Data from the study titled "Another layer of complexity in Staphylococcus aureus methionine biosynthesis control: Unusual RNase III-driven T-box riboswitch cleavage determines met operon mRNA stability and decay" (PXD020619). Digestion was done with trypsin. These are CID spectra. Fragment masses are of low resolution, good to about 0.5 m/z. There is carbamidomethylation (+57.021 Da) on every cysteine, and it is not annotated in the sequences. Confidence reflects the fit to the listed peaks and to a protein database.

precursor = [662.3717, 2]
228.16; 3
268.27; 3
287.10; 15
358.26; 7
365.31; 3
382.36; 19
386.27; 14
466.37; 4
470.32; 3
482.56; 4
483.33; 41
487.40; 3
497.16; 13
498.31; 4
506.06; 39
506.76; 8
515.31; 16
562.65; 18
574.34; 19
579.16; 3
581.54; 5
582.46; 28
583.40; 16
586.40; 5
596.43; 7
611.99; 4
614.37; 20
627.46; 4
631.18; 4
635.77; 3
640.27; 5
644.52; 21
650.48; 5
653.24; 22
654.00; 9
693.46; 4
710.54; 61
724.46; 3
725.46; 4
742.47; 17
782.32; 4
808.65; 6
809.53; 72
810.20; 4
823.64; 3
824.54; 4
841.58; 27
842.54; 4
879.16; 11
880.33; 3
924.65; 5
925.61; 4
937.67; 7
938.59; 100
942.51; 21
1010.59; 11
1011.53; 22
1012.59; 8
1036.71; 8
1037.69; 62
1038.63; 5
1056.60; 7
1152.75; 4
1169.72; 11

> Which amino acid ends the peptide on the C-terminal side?
Lysine, written K.

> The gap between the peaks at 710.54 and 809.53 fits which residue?
Observed 98.99, residue mass 99.07, matched to valine (V).

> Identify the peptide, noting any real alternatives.
TGQVEVQVTNIK[Label:13C(6)15N(2)], confident, 99%

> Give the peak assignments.
268.27 -> y(2), 287.10 -> b(3), 358.26 -> a(4), 365.31 -> y(3)-NH3, 382.36 -> y(3), 386.27 -> b(4), 466.37 -> y(4)-NH3, 483.33 -> y(4), 487.40 -> a(5), 497.16 -> b(5)-H2O, 515.31 -> b(5), 582.46 -> y(5), 586.40 -> a(6), 596.43 -> b(6)-H2O, 611.99 -> y(11)²⁺, 614.37 -> b(6), 653.24 -> precursor-H2O²⁺, 693.46 -> y(6)-NH3, 710.54 -> y(6), 724.46 -> b(7)-H2O, 725.46 -> b(7)-NH3, 742.47 -> b(7), 809.53 -> y(7), 824.54 -> b(8)-NH3, 841.58 -> b(8), 842.54 -> b(8) isotope, 924.65 -> b(9)-H2O, 938.59 -> y(8), 942.51 -> b(9), 1037.69 -> y(9), 1056.60 -> b(10), 1152.75 -> b(11)-NH3, 1169.72 -> b(11)

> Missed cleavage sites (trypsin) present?
Missed cleavages: none.

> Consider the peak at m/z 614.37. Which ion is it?
The peak at m/z 614.37 belongs to b(6), i.e. the first 6 residues (TGQVEV), charge 1+.

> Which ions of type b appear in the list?
b3, b4, b5, b6, b7, b8, b9, b10 and b11.

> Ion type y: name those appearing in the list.
y2, y3, y4, y5, y6, y7, y8, y9 and y11.